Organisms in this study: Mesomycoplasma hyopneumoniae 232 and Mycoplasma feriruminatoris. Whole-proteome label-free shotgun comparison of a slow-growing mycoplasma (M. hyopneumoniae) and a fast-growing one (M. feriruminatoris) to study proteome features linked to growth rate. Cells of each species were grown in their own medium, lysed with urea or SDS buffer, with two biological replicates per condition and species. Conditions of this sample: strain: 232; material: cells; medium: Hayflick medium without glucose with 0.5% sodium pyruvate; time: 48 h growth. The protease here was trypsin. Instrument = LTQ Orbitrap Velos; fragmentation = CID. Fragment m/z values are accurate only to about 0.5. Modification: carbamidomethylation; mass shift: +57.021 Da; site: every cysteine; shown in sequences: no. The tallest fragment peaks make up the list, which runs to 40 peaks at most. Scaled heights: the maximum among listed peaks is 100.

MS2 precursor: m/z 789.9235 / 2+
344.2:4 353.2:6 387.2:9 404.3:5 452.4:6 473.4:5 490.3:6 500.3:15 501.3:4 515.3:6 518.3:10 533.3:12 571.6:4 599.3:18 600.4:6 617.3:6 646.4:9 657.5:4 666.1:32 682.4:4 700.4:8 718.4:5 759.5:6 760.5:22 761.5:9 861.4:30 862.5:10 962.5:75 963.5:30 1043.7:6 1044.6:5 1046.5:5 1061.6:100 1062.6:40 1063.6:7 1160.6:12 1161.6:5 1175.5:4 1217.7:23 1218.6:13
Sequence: FTIGVVTTNLEQEK, 0.99
Formula: C70H115N17O24; Precursor mass error: +1.5 ppm; Share of listed intensity explained: 92%; Backbone bonds with an ion: 10 of 13; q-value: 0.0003; Protein: RAP domain-containing protein (mhp067, Q601Y4); Protein's organism: Mesomycoplasma hyopneumoniae; Observed mass: 1577.832 Da
Peak identities: {"b3-H2O": 344.2, "y3-NH3": 387.2, "y3": 404.3, "a5": 490.3, "b5-H2O": 500.3, "b5-H2O M+1": 501.3, "y4-H2O": 515.3, "b5": 518.3, "y4": 533.3, "b6-H2O": 599.3, "b6-H2O M+1": 600.4, "b6": 617.3, "y5": 646.4, "y12^2+": 666.1, "b7-H2O": 700.4, "b7": 718.4, "y6": 760.5, "y6 M+1": 761.5, "y7": 861.4, "y7 M+1": 862.5, "y8": 962.5, "y8 M+1": 963.5, "y9-H2O": 1043.7, "b10": 1046.5, "y9": 1061.6, "y9 M+1": 1062.6, "y10": 1160.6, "y10 M+1": 1161.6, "b11": 1175.5, "y11": 1217.7, "y11 M+1": 1218.6}